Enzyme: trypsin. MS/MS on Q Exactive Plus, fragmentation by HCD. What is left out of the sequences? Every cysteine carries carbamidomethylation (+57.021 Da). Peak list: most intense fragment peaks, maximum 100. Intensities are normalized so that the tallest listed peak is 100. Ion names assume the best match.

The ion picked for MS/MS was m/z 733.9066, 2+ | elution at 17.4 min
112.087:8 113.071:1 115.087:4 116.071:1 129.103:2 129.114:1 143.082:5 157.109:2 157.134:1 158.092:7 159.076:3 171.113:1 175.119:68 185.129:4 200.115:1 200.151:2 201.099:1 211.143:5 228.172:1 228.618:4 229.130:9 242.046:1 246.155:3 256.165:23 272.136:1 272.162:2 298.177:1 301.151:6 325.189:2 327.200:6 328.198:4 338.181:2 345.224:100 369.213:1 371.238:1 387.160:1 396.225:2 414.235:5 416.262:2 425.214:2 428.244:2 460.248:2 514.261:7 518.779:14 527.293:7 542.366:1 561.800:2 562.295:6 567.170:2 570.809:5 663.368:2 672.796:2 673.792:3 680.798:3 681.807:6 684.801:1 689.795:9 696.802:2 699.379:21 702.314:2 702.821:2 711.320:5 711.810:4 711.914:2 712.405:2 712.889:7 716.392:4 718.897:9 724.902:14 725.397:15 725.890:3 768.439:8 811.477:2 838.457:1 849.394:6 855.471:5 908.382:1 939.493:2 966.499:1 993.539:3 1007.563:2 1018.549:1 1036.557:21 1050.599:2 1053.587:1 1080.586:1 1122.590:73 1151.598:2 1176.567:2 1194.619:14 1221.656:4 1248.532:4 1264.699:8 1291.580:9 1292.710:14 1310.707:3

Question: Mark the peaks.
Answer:
m/z 112.087: Imm-R-NH3
m/z 115.087: a2
m/z 129.114: Imm-R
m/z 143.082: b2
m/z 157.109: y1-H2O
m/z 157.134: int. AI-CO
m/z 158.092: y1-NH3
m/z 159.076: int. AS
m/z 171.113: int. VA
m/z 175.119: y1
m/z 185.129: int. AI
m/z 228.172: a3
m/z 229.130: y2-NH3
m/z 246.155: y2
m/z 256.165: b3
m/z 272.162: int. IAS
m/z 327.200: b4
m/z 328.198: y3-NH3
m/z 345.224: y3
m/z 369.213: int. IASP
m/z 396.225: b5-H2O
m/z 414.235: b5
m/z 428.244: y8 2+
m/z 460.248: y4
m/z 514.261: y5-NH3
m/z 518.779: y10-NH3 2+
m/z 527.293: y10 2+
m/z 561.800: b12 2+
m/z 562.295: y11-NH3 2+
m/z 570.809: y11 2+
m/z 699.379: y7
m/z 724.902: precursor-H2O 2+
m/z 725.397: precursor-NH3 2+
m/z 768.439: b8
m/z 838.457: y8-NH3
m/z 855.471: y8
m/z 939.493: y9-NH3
m/z 1007.563: b11
m/z 1036.557: y10-NH3
m/z 1053.587: y10
m/z 1122.590: b12
m/z 1194.619: y12-NH3
m/z 1221.656: b13

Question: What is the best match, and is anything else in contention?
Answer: AAIASPTRPAADVAR
Confidence: firm

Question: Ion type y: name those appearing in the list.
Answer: y1, y2, y3, y4, y7, y8, y10 and y11.